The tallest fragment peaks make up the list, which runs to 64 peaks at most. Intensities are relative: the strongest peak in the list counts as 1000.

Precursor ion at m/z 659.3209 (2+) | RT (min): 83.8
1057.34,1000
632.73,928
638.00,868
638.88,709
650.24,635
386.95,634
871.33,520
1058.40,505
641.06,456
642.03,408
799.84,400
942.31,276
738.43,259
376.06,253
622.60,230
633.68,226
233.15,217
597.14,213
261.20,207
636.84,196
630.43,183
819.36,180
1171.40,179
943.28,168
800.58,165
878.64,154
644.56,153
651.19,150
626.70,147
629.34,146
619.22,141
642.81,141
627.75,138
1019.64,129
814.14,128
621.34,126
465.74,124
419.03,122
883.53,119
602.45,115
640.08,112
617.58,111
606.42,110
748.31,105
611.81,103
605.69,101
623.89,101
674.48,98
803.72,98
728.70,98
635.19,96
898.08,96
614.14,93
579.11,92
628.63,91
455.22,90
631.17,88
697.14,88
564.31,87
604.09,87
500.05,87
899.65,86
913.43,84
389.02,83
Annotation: 389.02 y3; 651.19 y5; 814.14 y6; 871.33 y7; 942.31 y8; 1057.34 y9; 261.20 b2; 376.06 b3; 1171.40 b10; 233.15 a2; 419.03 a4; 650.24 precursor-H2O++; 943.28 y8 isotope; 1058.40 y9 isotope
First choice: LFDAGYDFLEK [99%]
Modified residues: none; Molecular formula: C63H88N12O19; Monoisotopic mass: 1316.6289 Da; Mass error: -1.2 ppm; Bond coverage: 7 of 10; Residues whose order the peaks leave open: L1-F2, D7-F8, L9-E10

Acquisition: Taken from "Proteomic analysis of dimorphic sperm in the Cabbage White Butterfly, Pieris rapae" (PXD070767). This sample is of Pieris rapae rapae origin. The study characterizes the sperm proteome of the Cabbage White butterfly, comparing fertilizing eupyrene sperm with anucleate apyrene sperm. Sperm morphs were separated by panning from wild-caught adult males, pooled three males per biological replicate (six per morph), and analyzed label-free with technical replicates. Recorded for this sample: health: wild-caught adult male. Proteins were cut into peptides with trypsin. Data were collected with CID fragmentation on Orbitrap Fusion Lumos. MS2 resolution: low (0.5 m/z tolerance).